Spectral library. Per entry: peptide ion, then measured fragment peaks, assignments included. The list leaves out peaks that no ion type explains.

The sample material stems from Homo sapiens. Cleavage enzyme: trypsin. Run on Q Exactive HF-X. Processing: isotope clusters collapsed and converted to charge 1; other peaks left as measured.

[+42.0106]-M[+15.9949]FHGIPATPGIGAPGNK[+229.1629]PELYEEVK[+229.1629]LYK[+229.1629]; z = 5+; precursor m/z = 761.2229
110.071(11%) H immonium
120.081(7%) F immonium
136.076(6%) Y immonium
155.082(25%) internal PG
199.108(6%) internal TP
227.103(8%) internal PE
230.171(34%) cleaved tag
268.166(6%) internal GIP
325.188(7%) internal PGIG
376.277(11%) y1
467.205(10%) b4-CH4SO
474.182(8%) b3
531.203(25%) b4
539.341(7%) y2
580.289(10%) b5-CH4SO
616.293(13%) a5
626.384(12%) internal PGNK[+229.1629]
644.288(38%) b5
652.425(6%) y3
812.378(9%) b7
895.415(8%) b8-H2O
913.427(7%) b8
1009.684(7%) y4
1067.501(6%) b10
1108.752(8%) y5
1237.796(6%) y6
1529.902(6%) y8
1869.082(19%) y11
2397.410(6%) y14
2494.460(100%) y15
2565.498(9%) y16
2622.519(36%) y17
2735.601(5%) y18
2792.627(10%) y19
2889.681(8%) y20
Confidence: confident

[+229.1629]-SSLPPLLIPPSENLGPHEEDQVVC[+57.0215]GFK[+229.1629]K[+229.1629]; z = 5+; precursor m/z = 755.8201
110.072(21%) H immonium
120.081(13%) F immonium
230.171(78%) cleaved tag
376.277(25%) y1
404.235(14%) b2
517.320(100%) b3
614.373(79%) b4
711.426(48%) b5
796.516(14%) a6
824.510(82%) b6
937.592(34%) b7
1097.657(29%) y5
1196.726(32%) y6
1423.854(17%) y8
1667.925(13%) y10
1796.966(13%) y11
2031.076(19%) y13
2088.102(28%) y14
2531.302(14%) y18
2628.357(40%) y19
2707.406(13%) y20-H2O
2725.410(96%) y20
Confidence: confident

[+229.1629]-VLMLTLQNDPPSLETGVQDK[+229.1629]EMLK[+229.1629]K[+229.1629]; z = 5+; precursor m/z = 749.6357
101.071(8%) Q immonium
185.093(9%) internal PS
230.171(39%) cleaved tag
242.151(6%) internal LQ
329.240(12%) b1
376.277(14%) y1
442.324(18%) b2
573.365(33%) b3
686.450(27%) b4
769.487(29%) b5-H2O
787.497(36%) b5
882.571(9%) b6-H2O
1257.711(6%) b9
1463.964(28%) y6
1707.046(9%) y8
1863.141(13%) y10
1964.187(24%) y11
2093.234(21%) y12
2206.317(16%) y13
2293.349(32%) y14
2390.401(80%) y15
2487.454(100%) y16
Confidence: confident